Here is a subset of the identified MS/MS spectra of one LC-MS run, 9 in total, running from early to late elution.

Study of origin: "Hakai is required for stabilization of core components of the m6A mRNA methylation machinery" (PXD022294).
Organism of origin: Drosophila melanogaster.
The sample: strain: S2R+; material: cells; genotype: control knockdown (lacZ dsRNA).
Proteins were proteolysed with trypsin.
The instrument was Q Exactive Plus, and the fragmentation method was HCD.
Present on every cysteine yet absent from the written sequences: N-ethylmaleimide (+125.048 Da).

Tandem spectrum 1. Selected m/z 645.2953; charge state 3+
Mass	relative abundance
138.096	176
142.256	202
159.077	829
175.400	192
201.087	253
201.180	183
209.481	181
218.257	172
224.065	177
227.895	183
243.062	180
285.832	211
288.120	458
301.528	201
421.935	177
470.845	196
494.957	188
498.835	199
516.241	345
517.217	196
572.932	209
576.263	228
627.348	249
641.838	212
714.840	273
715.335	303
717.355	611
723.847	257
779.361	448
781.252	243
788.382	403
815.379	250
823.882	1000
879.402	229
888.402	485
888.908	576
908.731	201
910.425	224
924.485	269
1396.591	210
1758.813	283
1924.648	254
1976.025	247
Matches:
* SAEAEQKSGEEANQEQAK	90%
Share of listed intensity explained: 46%
Backbone bonds with an ion: 6 of 17
Neutral mass: 1932.864 Da
Matched peaks: b2+ (159.077) | int AE (201.087) | b3+ (288.120) | y13-H2O++ (714.840) | y13-NH3++ (715.335) | y6+ (717.355) | y13++ (723.847) | y14-H2O++ (779.361) | y7+ (788.382) | y15-NH3++ (815.379) | y15++ (823.882) | y16-H2O++ (879.402) | b9+ (888.402)

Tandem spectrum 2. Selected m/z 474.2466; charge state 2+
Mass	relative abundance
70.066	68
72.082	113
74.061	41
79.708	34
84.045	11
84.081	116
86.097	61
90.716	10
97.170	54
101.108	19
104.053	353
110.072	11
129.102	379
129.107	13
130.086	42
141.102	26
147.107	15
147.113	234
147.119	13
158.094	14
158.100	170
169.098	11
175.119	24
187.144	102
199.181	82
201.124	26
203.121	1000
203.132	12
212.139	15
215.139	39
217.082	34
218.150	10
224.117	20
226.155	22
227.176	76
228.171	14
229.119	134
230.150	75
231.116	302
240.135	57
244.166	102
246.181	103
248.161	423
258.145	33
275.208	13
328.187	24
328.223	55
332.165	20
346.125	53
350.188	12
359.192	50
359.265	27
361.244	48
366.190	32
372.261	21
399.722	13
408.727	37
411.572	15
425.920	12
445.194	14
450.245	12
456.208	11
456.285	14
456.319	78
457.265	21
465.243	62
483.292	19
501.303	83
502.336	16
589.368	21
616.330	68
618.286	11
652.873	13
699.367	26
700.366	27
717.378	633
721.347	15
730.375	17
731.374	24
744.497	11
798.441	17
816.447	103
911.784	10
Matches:
* MVTDEKPK	99%
Share of listed intensity explained: 68%
Backbone bonds with an ion: 7 of 7
Neutral mass: 946.479 Da
Matched peaks: imm. P (70.066) | imm. V (72.082) | imm. T (74.061) | imm. E-H2O (84.045) | imm. K-NH3 (84.081) | imm. K (101.108) | imm. M (104.053) | y1-H2O+ (129.102) | y1-NH3+ (130.086) | y1+ (147.113) | int VT (201.124) | a2+ (203.121) | int TD (217.082) | y2-H2O+ (226.155) | int EK-CO (230.150) | b2+ (231.116) | int EK-H2O (240.135) | y2+ (244.166) | int EK (258.145) | b3+ (332.165) | int TDE (346.125) | y6-H2O++ (350.188) | y6++ (359.192) | y3+ (372.261) | y7-H2O++ (399.722) | y7++ (408.727) | int VTDE (445.194) | p-H2O++ (465.243) | y4-H2O+ (483.292) | y4+ (501.303) | y5+ (616.330) | y6-H2O+ (699.367) | y6+ (717.378) | y7-H2O+ (798.441) | y7+ (816.447)

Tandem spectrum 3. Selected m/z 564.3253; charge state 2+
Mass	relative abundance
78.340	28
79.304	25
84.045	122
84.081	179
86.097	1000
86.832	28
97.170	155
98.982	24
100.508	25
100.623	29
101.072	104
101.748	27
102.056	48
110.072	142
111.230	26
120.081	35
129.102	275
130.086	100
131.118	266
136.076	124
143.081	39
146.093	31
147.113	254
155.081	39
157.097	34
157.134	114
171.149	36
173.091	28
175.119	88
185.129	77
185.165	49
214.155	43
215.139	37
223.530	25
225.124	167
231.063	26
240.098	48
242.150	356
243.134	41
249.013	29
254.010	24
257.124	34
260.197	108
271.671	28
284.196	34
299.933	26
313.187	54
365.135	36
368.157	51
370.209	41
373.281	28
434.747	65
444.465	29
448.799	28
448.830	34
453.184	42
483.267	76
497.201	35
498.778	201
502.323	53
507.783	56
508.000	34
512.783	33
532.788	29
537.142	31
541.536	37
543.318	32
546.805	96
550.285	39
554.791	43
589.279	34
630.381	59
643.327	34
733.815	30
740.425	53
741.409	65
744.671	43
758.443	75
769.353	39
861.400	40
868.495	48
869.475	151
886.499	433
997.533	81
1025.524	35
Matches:
* LQQQQEIIK	99%
Share of listed intensity explained: 61%
Backbone bonds with an ion: 8 of 8
Neutral mass: 1126.636 Da
Matched peaks: imm. E-H2O (84.045) | imm. K-NH3 (84.081) | imm. L/I (86.097) | imm. Q (101.072) | imm. E (102.056) | y1-H2O+ (129.102) | y1-NH3+ (130.086) | y1+ (147.113) | a2+ (214.155) | int EI-CO (215.139) | b2-NH3+ (225.124) | b2+ (242.150) | int EI (243.134) | int QQ (257.124) | y2+ (260.197) | b3+ (370.209) | y3+ (373.281) | y7-H2O++ (434.747) | y8-H2O++ (498.778) | y4+ (502.323) | y8++ (507.783) | y5+ (630.381) | y6-H2O+ (740.425) | y6-NH3+ (741.409) | y6+ (758.443) | y7-H2O+ (868.495) | y7-NH3+ (869.475) | y7+ (886.499) | y8-NH3+ (997.533)

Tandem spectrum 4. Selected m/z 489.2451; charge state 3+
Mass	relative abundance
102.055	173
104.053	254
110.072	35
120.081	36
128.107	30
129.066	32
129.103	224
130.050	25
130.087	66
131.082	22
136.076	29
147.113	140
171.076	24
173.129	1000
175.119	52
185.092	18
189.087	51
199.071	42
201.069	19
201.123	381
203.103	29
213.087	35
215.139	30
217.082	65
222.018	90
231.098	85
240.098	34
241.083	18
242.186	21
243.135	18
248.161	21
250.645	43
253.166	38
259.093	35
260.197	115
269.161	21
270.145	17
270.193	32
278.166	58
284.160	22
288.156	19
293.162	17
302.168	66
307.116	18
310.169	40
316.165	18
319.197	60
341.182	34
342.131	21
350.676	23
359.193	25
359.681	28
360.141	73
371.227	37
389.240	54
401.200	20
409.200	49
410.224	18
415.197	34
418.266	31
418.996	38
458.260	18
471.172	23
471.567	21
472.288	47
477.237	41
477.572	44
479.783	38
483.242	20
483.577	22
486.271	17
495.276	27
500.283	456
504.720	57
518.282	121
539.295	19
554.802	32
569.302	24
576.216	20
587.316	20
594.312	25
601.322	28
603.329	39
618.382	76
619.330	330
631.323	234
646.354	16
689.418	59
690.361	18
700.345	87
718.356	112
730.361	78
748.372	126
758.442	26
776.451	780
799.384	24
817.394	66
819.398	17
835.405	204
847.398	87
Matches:
* IRTEMSETEEIK	99%
Share of listed intensity explained: 46%
Backbone bonds with an ion: 9 of 11
Neutral mass: 1464.713 Da
Matched peaks: imm. E (102.055) | imm. M (104.053) | y1-H2O+ (129.103) | y1-NH3+ (130.087) | y1+ (147.113) | y2-H2O+ (242.186) | b4++ (250.645) | b2-NH3+ (253.166) | y2+ (260.197) | b2+ (270.193) | y5++ (310.169) | b5++ (316.165) | int ETE-H2O (342.131) | b6-H2O++ (350.676) | b6++ (359.681) | int ETE (360.141) | y3-H2O+ (371.227) | y3+ (389.240) | y7-H2O++ (409.200) | b7-H2O++ (415.197) | a4+ (472.288) | p-H2O+++ (483.242) | p-H2O+++ iso1 (483.577) | b4+ (500.283) | y4+ (518.282) | y5-H2O+ (601.322) | a5+ (603.329) | y5+ (619.330) | b5+ (631.323) | a6+ (690.361) | b6-H2O+ (700.345) | b6+ (718.356) | y6-H2O+ (730.361) | y6+ (748.372) | y7-H2O+ (817.394) | a7+ (819.398) | y7+ (835.405) | b7+ (847.398)
Further peaks fit a co-eluting peptide: TVSASLVATK/2 at m/z 488.79, with b2+ (201.123) | y2+ (248.161) | b3+ (288.156) | y3+ (319.197) | b4+ (359.193) | y4+ (418.266) | y6+ (618.382) | y7+ (689.418) | y8+ (776.451)

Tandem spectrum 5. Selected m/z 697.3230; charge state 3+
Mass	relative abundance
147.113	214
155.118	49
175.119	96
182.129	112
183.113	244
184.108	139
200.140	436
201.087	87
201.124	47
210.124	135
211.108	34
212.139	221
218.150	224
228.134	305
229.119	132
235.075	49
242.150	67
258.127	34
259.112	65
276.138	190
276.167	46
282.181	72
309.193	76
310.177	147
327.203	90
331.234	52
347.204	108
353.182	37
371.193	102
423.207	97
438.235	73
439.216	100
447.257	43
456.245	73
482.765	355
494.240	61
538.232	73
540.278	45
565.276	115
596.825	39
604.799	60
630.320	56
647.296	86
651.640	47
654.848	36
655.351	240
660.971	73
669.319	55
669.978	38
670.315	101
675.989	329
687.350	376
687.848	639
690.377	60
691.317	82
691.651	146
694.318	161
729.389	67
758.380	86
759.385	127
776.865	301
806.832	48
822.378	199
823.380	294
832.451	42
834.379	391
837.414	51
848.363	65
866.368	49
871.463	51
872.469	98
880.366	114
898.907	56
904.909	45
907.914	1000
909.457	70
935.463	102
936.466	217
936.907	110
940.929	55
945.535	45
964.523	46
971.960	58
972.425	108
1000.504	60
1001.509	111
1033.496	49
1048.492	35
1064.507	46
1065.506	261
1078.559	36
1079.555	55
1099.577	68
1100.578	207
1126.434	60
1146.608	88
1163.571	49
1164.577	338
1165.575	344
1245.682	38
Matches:
* M(ox)KFDSQEEDERNSFLAK	99%
Share of listed intensity explained: 39%
Backbone bonds with an ion: 12 of 16
Neutral mass: 2088.947 Da
Matched peaks: y1+ (147.113) | y2-H2O+ (200.140) | y2-NH3+ (201.124) | b2-CH4SO+ (212.139) | y2+ (218.150) | b2-H2O+ (258.127) | b2-NH3+ (259.112) | b2+ (276.138) | y3+ (331.234) | b3+ (423.207) | y8++ (482.765) | b4+ (538.232) | y9++ (540.278) | y10++ (604.799) | y11++ (669.319) | p-CH4SO+++ (675.989) | p-H2O+++ (691.317) | p-NH3+++ (691.651) | y13++ (776.865) | b13++ (806.832) | y14++ (834.379) | b14++ (880.366) | y15-H2O++ (898.907) | y15++ (907.914) | b15++ (936.907) | y8+ (964.523) | y16++ (971.960) | b16++ (972.425) | y9+ (1079.555) | b9+ (1126.434)
Further peaks fit a co-eluting peptide: AEIGIAM(ox)GSGTAVAK/2 at m/z 696.36, with b2+ (201.087) | b4+ (371.193) | y8+ (690.377) | y9+ (837.414) | y12+ (1078.559)

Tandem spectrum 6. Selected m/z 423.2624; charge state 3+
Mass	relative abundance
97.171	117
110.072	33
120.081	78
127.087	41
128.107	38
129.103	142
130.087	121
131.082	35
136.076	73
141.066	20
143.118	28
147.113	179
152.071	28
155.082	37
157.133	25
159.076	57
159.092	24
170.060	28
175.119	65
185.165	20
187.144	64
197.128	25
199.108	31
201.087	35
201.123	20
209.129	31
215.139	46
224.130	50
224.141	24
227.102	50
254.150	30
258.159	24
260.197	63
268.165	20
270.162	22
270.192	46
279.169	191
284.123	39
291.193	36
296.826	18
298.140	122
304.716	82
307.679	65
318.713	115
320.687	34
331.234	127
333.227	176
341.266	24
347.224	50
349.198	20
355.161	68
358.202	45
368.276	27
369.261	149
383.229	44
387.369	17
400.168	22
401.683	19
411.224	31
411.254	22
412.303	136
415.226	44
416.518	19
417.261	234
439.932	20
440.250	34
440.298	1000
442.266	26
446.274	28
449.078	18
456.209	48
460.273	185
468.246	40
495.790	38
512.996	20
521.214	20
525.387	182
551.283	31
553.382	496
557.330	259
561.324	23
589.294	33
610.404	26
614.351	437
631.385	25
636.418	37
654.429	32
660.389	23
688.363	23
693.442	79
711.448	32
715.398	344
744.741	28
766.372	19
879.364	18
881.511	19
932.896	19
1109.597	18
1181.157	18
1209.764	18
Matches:
* RIVALTGPEALK	99%
Share of listed intensity explained: 75%
Backbone bonds with an ion: 10 of 11
Neutral mass: 1266.765 Da
Matched peaks: b2-NH3++ (127.087) | y1-H2O+ (129.103) | y1-NH3+ (130.087) | int TG-CO (131.082) | int TG-H2O (141.066) | y1+ (147.113) | int GP (155.082) | int TG (159.076) | int LT-CO (187.144) | int LT-H2O (197.128) | int PE-CO (199.108) | int EA (201.087) | int LT (215.139) | int PE (227.102) | y2+ (260.197) | y5-H2O++ (270.162) | b2+ (270.192) | y5++ (279.169) | int GPE (284.123) | int PEA (298.140) | y6++ (307.679) | b6-H2O++ (318.713) | y3+ (331.234) | a3+ (341.266) | b7-H2O++ (347.224) | y7-H2O++ (349.198) | int GPEA (355.161) | y7++ (358.202) | b3+ (369.261) | int PEAL (411.224) | a4+ (412.303) | p-H2O+++ (417.261) | b4+ (440.298) | y4-H2O+ (442.266) | y4+ (460.273) | b10-H2O++ (495.790) | a5+ (525.387) | b5+ (553.382) | y5+ (557.330) | y6+ (614.351) | b6-H2O+ (636.418) | b6+ (654.429) | b7-H2O+ (693.442) | b7+ (711.448) | y7+ (715.398) | y9-H2O+ (881.511)

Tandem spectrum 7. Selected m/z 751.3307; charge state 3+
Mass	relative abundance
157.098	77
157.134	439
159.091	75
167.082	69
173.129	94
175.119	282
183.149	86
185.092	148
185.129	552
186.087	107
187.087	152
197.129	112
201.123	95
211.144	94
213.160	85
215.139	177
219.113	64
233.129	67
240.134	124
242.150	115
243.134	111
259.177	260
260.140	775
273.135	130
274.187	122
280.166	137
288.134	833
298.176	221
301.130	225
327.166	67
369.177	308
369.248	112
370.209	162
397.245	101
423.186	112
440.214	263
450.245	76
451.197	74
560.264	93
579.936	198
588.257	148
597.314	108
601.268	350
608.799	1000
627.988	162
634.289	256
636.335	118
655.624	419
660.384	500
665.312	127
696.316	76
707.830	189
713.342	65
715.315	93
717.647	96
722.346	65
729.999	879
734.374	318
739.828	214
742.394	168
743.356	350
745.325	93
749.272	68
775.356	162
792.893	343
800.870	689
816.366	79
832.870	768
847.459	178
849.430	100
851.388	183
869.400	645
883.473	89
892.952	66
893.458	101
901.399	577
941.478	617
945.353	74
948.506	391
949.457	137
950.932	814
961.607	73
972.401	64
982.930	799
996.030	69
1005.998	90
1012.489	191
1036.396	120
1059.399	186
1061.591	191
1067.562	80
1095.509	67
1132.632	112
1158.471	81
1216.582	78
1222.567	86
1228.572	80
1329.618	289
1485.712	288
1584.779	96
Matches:
* TWYHWM(ox)DGIRDWCVSR	90%
Share of listed intensity explained: 46%
Backbone bonds with an ion: 8 of 15
Neutral mass: 2250.970 Da
Matched peaks: imm. W (159.091) | y1+ (175.119) | a2+ (260.140) | b2+ (288.134) | b3+ (451.197) | a4+ (560.264) | b4+ (588.257) | y13+++ (601.268) | y9++ (608.799) | y14+++ (655.624) | y11-CH4SO++ (707.830) | y15+++ (717.647) | p-CH4SO+++ (729.999) | y11++ (739.828) | p-H2O+++ (745.325) | y5+ (775.356) | y12-CH4SO++ (800.870) | y12++ (832.870) | y13-CH4SO++ (869.400) | y13++ (901.399) | y14-CH4SO++ (950.932) | b7-CH4SO+ (972.401) | y14++ (982.930) | b7+ (1036.396) | y9+ (1216.582)

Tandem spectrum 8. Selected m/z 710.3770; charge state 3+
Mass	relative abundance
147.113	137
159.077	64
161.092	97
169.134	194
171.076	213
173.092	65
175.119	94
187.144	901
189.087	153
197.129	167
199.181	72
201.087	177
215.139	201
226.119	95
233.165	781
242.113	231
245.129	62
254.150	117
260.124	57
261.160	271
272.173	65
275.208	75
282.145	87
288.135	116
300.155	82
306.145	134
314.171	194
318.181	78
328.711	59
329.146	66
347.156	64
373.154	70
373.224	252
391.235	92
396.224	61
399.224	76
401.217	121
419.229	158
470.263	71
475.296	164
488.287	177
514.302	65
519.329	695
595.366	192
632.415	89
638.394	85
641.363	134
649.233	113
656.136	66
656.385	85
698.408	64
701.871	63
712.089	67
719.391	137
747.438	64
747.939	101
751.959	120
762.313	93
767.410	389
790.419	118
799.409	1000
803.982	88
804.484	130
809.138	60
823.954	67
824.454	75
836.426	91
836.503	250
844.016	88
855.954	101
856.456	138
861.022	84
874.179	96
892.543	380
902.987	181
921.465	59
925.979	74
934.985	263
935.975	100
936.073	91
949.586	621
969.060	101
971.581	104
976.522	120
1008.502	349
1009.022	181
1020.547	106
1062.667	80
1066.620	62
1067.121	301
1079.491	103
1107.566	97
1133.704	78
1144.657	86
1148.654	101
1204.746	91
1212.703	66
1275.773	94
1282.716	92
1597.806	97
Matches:
* IFGTLPQM(ox)M(ox)EIGFIPFKK	99%
Share of listed intensity explained: 45%
Backbone bonds with an ion: 10 of 17
Neutral mass: 2128.109 Da
Matched peaks: y1+ (147.113) | a2+ (233.165) | b2+ (261.160) | y2+ (275.208) | int EIG-H2O (282.145) | int FGT-H2O (288.135) | int EIG (300.155) | int FGT (306.145) | b3+ (318.181) | int PQM(ox) (373.154) | int PFK (373.224) | a4+ (391.235) | b4-H2O+ (401.217) | b4+ (419.229) | y8++ (475.296) | b5-H2O+ (514.302) | y4+ (519.329) | y5+ (632.415) | int PQM(ox)M(ox)E (649.233) | int PQM(ox)M(ox)EI (762.313) | y13-CH4SO++ (767.410) | y13++ (799.409) | y14-CH4SO++ (823.954) | y14-CH4SO++ iso1 (824.454) | y7+ (836.503) | y14++ (855.954) | y14++ iso1 (856.456) | y16-CH4SO++ (902.987) | y16-H2O++ (925.979) | y16++ (934.985) | y8+ (949.586) | y13+ (1597.806)
Further peaks fit a co-eluting peptide: STASPALNLAAALPPKELIPR/3 at m/z 710.75, with y1+ (175.119) | b2+ (189.087) | b3+ (260.124) | y2+ (272.173) | b4+ (347.156) | y9+ (1062.667) | y10+ (1133.704) | y11+ (1204.746) | y12+ (1275.773)

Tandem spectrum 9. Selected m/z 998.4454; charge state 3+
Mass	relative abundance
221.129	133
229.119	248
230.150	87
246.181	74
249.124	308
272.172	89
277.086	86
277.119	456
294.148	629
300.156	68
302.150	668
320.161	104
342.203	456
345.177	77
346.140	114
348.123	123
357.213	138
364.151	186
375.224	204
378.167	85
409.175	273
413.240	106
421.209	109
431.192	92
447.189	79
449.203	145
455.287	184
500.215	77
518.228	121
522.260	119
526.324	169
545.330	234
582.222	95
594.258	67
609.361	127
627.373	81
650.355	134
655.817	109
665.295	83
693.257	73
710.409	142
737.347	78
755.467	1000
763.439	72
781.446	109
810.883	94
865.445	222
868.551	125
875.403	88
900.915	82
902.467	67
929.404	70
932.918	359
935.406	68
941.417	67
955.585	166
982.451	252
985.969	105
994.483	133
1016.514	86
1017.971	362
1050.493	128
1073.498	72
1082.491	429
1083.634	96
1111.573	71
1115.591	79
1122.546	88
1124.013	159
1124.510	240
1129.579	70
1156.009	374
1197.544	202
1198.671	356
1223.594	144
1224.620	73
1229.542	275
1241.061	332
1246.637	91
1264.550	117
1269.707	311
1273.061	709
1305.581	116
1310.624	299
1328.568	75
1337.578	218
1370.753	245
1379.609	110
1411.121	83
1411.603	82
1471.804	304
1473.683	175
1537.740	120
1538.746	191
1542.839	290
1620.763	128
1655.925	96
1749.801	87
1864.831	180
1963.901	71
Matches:
* ATFESFM(ox)EAVDEFYSTQESQKIDM(ox)K	99%
Share of listed intensity explained: 61%
Backbone bonds with an ion: 21 of 24
Neutral mass: 2992.314 Da
Matched peaks: int TF-CO (221.129) | y2-CH4SO+ (230.150) | int TF (249.124) | int M(ox)E (277.086) | y2-NH3+ (277.119) | y2+ (294.148) | int EAV (300.156) | b3-H2O+ (302.150) | b3+ (320.161) | y3-CH4SO+ (345.177) | int FES-H2O (346.140) | int M(ox)EA (348.123) | int KID (357.213) | int FES (364.151) | int TFE (378.167) | y3+ (409.175) | a4+ (421.209) | b4-H2O+ (431.192) | int M(ox)EAV (447.189) | b4+ (449.203) | b5-H2O+ (518.228) | y4+ (522.260) | y5+ (650.355) | y11++ (655.817) | b6-H2O+ (665.295) | y12++ (737.347) | y13++ (810.883) | y7+ (865.445) | y14++ (875.403) | y15-CH4SO++ (900.915) | y15++ (932.918) | y16++ (982.451) | y17-CH4SO++ (985.969) | y8+ (994.483) | y17++ (1017.971) | y18-CH4SO++ (1050.493) | y18++ (1082.491) | y9+ (1122.546) | y19-CH4SO++ (1124.013) | y19-CH4SO++ iso1 (1124.510) | y19++ (1156.009) | y20-CH4SO++ (1197.544) | y10+ (1223.594) | y20++ (1229.542) | y21-CH4SO++ (1241.061) | y21-NH3++ (1264.550) | y21++ (1273.061) | y22-CH4SO++ (1305.581) | y11+ (1310.624) | y22-H2O++ (1328.568) | y22++ (1337.578) | y23++ (1411.121) | y12+ (1473.683) | y13+ (1620.763) | y14+ (1749.801) | y15+ (1864.831) | y16+ (1963.901)
Further peaks fit a co-eluting peptide: DLIIATTADQSLPIGIEVK/2 at m/z 999.07, with b2+ (229.119) | y2+ (246.181) | b3+ (342.203) | y3+ (375.224) | b4+ (455.287) | b5+ (526.324) | y5+ (545.330) | b6+ (627.373) | y7+ (755.467) | y8+ (868.551) | y9+ (955.585) | b11+ (1129.579) | y11+ (1198.671) | y12+ (1269.707) | y13+ (1370.753) | y14+ (1471.804) | y15+ (1542.839) | y16+ (1655.925)